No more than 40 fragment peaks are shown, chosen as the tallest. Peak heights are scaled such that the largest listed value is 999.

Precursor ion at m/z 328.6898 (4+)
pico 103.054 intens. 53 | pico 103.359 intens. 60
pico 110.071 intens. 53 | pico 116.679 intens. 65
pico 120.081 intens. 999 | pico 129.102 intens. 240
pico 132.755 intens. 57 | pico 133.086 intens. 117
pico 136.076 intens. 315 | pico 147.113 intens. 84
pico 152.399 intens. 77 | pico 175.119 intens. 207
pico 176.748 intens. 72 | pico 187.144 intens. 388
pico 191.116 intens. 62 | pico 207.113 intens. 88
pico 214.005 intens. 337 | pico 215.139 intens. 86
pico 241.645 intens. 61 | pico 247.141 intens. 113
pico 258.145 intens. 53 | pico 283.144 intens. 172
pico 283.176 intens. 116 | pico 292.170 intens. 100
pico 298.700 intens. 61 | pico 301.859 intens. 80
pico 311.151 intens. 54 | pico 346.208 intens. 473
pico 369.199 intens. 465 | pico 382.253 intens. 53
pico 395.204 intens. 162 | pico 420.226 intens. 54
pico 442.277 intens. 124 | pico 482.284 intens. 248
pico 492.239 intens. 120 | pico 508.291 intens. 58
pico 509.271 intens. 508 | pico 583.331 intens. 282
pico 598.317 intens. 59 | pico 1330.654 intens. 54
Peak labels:
| m/z | ion |
|---|---|
| 175.119 | y1 +R |
| 369.199 | y3 +GH |
| 482.284 | y4 +L |
| 241.645 | y4++ |
| 583.331 | y5 +T |
| 292.170 | y5++ |
| 258.145 | b5++ |
| 598.317 | b6-H2O |
| 110.071 | Imm-H |
Candidate peptides:
1. IKESGTITLGHR (0.90)
PTMs: none | Theoretical neutral mass: 1310.7306 Da | Precursor mass error: -0.4 ppm | Precursor neutral mass: 1310.730 Da | Order not fixed by the main ion series: I1-G5, T6-I7, G10-H11

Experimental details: The peptides come from proteins digested with trypsin. Data were collected on Q Exactive HF.